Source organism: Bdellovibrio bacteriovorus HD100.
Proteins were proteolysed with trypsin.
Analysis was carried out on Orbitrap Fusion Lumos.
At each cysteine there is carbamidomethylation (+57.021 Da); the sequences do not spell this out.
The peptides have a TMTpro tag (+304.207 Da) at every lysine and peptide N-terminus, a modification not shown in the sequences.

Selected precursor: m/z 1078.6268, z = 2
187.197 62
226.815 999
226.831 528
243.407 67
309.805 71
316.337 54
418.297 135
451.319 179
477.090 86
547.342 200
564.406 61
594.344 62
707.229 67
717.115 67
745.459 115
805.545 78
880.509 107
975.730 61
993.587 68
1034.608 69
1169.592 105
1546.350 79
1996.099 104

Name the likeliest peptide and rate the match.
#1 IEIGYLENDQLLK, 0.99

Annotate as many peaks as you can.
y1 (451.32) | y2 (564.41) | y4 (805.55) | y6 (1034.61) | b1 (418.30) | b2 (547.34) | b5 (880.51) | b6 (993.59)